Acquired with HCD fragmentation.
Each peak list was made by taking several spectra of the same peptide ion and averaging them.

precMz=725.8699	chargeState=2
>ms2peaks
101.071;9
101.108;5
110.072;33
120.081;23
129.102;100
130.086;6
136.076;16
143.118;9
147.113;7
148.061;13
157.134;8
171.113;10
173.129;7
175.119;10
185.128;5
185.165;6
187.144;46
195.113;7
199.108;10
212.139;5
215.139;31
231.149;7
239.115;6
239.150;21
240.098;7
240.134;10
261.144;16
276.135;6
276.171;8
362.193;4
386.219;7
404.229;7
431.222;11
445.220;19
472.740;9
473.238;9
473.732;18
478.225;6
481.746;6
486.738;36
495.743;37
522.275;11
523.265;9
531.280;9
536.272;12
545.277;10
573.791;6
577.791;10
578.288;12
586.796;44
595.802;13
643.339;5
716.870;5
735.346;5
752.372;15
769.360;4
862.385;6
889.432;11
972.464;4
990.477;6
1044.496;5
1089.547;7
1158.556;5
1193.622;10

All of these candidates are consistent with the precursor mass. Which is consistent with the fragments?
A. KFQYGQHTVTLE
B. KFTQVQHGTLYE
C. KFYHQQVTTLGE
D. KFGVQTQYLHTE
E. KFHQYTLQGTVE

A, namely KFQYGQHTVTLE.

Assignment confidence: 0.99
Peak assignments: 101.071 imm(Q), 101.108 a(1), 110.072 imm(H), 120.081 imm(F), 136.076 imm(Y), 148.061 y(1), 187.144 internal TL-CO, 215.139 internal TL, 239.115 internal HT, 261.144 y(2), 276.135 internal FQ, 276.171 b(2), 362.193 y(3), 386.219 b(3)-H2O, 404.229 b(3), 445.220 b(7)++, 486.738 b(8)-H2O++, 495.743 b(8)++, 536.272 b(9)-H2O++, 545.277 b(9)++, 586.796 b(10)-H2O++, 595.802 b(10)++, 643.339 b(11)-H2O++, 716.870 p-H2O++, 735.346 b(6)-NH3, 752.372 b(6), 889.432 b(7), 972.464 b(8)-H2O, 990.477 b(8), 1089.547 b(9)